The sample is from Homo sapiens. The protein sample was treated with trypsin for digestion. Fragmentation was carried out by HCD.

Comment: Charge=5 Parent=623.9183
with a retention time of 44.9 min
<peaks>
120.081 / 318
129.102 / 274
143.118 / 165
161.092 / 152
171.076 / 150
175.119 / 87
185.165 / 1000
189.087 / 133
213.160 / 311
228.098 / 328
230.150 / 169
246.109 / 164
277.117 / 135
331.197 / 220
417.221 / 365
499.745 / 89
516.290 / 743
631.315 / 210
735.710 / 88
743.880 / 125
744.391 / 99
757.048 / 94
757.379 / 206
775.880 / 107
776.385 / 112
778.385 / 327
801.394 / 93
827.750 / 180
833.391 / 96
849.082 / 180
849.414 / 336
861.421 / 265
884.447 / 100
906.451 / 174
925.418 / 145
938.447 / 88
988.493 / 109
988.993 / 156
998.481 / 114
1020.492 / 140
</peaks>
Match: VLTSGIFETKFQVDKVNFHM[Oxidation]FDVGGQR, probability 90%
PTMs: oxidation on M20 | Chemical formula: C141H215N37O41S | Theoretical neutral mass: 3114.5597 Da | Mass error: -1.5 ppm | Intensity explained: 83% | Bond coverage: 12 of 26 | Source protein: Guanine nucleotide-binding protein G(s) subunit alpha isoforms short (GNAS, P63092) | Species: Homo sapiens | Stretches of unproven order: V1-L2, T3-I6, F7-E8, T9-K10, F11-V13, K15-H19, G24-Q26
Peak annotations:
mz,ion
175.119,y1
417.221,y4
516.290,y5
631.315,y6
778.385,y7
925.418,y8
775.880,y13^2
833.391,y14^2
1020.492,y17^2
757.048,y19^3
849.082,y21^3
213.160,b2
861.421,y8-64
998.481,y9-64
743.880,y13-64^2
801.394,y14-64^2
938.447,y16-17^2
988.493,y17-64^2
185.165,a2
161.092,internal-TS-28
171.076,internal-TS-18
189.087,internal-TS
228.098,internal-TSG-18
230.150,internal-TK
246.109,internal-TSG
277.117,internal-FE
120.081,Imm-F
757.379,y19^3 M+1
776.385,y13^2 M+1
849.414,y21^3 M+1
988.993,y17-64^2 M+1